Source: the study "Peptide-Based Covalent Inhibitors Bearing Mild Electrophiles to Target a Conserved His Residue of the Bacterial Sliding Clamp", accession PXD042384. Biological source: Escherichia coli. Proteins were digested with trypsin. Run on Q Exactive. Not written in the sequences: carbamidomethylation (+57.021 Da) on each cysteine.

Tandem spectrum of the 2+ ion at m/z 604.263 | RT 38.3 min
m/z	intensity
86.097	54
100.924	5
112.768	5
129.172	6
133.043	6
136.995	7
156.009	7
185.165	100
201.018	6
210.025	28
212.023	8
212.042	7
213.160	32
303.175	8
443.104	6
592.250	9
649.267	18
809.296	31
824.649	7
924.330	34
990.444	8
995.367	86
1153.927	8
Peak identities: 303.18: y3+, 592.25: y5+, 649.27: y6+, 809.30: y7+, 924.33: y8+, 995.37: y9+, 213.16: b2+, 185.17: a2+, 86.10: immonium L/I, 133.04: immonium C(cam)
Candidate: VIADCGCEGRA
Conf.: 99%
Mods: only the fixed ones; Chemical formula: C46H78N16O18S2; Calculated mass: 1206.5121 Da; Share of listed intensity explained: 78%; Backbone bonds with an ion: 6 of 10; Protein match: D-tagatose-1,6-bisphosphate aldolase subunit GatY (gatY, Q8X4R2); Position in protein: 274-284; Organism: Escherichia coli; Residues whose order the peaks leave open: V1-I2, C7-E8, G9-A11